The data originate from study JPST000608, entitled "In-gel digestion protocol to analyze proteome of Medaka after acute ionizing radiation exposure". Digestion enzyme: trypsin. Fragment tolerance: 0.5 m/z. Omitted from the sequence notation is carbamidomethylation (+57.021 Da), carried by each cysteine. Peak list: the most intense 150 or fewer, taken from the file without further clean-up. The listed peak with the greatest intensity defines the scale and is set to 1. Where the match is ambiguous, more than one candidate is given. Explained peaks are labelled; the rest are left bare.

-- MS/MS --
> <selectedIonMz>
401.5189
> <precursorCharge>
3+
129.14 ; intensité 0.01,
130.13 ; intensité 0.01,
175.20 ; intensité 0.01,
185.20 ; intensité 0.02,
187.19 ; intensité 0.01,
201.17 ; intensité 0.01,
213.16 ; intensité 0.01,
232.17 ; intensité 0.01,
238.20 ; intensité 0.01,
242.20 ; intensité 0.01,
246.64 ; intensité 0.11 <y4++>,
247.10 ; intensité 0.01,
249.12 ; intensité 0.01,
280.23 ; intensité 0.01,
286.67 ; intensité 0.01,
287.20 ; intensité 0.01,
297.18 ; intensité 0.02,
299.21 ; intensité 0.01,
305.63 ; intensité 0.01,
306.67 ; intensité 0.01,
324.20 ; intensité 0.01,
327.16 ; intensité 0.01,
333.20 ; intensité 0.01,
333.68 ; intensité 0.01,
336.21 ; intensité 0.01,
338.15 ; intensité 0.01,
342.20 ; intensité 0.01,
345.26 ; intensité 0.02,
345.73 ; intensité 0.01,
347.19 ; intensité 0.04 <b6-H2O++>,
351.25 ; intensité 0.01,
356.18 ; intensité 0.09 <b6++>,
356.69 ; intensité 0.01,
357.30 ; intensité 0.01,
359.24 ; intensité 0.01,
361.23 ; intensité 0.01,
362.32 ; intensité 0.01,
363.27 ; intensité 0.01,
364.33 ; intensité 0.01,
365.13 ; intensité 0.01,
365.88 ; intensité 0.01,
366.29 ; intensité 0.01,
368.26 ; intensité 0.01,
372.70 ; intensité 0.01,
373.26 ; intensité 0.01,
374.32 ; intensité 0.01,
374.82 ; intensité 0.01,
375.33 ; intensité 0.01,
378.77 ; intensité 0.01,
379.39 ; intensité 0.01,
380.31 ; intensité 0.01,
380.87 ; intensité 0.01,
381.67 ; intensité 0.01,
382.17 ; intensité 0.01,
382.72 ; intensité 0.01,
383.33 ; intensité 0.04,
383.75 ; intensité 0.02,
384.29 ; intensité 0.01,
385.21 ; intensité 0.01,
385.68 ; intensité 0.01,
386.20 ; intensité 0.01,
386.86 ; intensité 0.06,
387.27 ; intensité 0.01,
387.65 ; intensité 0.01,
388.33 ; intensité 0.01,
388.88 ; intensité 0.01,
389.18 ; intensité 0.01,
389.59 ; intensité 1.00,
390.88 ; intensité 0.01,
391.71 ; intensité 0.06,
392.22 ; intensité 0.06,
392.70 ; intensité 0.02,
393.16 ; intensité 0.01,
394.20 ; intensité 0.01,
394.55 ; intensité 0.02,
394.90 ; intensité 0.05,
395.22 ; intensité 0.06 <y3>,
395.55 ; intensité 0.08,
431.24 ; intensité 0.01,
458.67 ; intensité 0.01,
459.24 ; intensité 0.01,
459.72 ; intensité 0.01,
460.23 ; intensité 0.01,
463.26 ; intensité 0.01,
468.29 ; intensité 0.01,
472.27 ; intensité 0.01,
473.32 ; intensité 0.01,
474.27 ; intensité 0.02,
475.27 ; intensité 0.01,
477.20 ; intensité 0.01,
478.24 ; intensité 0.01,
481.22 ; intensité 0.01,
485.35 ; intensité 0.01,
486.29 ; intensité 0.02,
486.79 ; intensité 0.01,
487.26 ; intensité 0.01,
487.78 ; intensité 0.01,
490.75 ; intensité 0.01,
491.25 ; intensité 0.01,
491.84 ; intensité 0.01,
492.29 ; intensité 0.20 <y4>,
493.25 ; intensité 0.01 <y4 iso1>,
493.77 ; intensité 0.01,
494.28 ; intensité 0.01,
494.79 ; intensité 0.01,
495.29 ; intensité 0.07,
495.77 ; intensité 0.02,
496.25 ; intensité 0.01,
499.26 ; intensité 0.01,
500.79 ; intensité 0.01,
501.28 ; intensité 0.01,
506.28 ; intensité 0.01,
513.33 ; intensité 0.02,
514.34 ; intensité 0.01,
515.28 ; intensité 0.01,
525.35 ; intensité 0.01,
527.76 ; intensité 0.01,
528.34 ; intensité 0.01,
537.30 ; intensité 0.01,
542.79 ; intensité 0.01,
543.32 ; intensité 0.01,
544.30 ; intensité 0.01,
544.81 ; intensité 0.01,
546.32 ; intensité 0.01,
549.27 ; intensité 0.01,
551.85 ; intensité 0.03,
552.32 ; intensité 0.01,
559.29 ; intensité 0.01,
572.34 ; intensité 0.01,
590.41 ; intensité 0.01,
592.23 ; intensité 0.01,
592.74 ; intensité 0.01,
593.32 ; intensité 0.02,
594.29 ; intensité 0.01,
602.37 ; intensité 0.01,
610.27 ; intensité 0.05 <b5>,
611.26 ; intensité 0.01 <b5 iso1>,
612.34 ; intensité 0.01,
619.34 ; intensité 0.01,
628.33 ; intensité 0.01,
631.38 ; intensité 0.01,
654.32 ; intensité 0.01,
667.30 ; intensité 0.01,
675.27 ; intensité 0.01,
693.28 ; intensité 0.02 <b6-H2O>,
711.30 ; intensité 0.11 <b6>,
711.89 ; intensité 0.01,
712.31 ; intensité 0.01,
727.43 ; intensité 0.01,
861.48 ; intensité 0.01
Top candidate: EHDVETPYGR - confident
Share of listed intensity explained: 23%
Bonds covered: 3 of 9
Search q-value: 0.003
Order not fixed by the main ion series: E1-E5, Y8-R10